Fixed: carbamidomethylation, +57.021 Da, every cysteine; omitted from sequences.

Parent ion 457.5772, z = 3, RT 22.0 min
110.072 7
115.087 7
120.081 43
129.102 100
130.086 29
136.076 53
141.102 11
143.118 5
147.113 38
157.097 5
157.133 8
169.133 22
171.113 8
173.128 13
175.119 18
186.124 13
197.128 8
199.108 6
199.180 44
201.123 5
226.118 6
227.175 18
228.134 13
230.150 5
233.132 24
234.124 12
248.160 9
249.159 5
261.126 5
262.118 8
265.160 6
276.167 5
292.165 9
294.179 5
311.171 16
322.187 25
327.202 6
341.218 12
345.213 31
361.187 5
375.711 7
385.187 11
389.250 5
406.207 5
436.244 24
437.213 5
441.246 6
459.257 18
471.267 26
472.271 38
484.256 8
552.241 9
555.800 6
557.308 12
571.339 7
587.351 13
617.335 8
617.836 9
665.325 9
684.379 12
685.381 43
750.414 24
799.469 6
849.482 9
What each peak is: 147.113 = y1; 248.160 = y2; 345.213 = y3; 459.257 = y4; 587.351 = y5; 294.179 = y5^2+; 750.414 = y6; 375.711 = y6^2+; 849.482 = y7; 555.800 = y9^2+; 261.126 = b2; 129.102 = y1-H2O; 130.086 = y1-NH3; 230.150 = y2-H2O; 327.202 = y3-H2O; 441.246 = y4-H2O; 197.128 = b2-CH4SO; 311.171 = b3-CH4SO; 557.308 = b5-CH4SO; 233.132 = a2; 436.244 = precursor-CH4SO^3+; 361.187 = int. NFV; 406.207 = int. YKN; 120.081 = F immonium; 136.076 = Y immonium
Match: M[+15.9949]INFVYKNPTK
P(correct): 99%
Also possible: none found
Mods: oxidation on M1
Molecular formula: C63H99N15O17S
Calculated mass: 1369.7064 Da
Backbone bonds with an ion: 8 of 10
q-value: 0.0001
Source protein: Iron-containing alcohol dehydrogenase (Cthe_0101, A3DBL3)
Species: Acetivibrio thermocellus
Observed mass: 1369.710 Da
Residues whose order the peaks leave open: M1-I2, N3-F4

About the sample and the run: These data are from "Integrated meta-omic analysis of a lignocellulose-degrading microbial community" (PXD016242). Sample conditions: organism: SEM1b microbial consortium (Ruminiclostridium thermocellum, Coprothermobacter proteolyticus, Methanothermobacter thermautotrophicus and others); material: cells from culture; medium: spruce cellulose medium; time: 23 h. Protein cleavage by trypsin. Fragmentation was carried out by HCD, with Q Exactive as the instrument.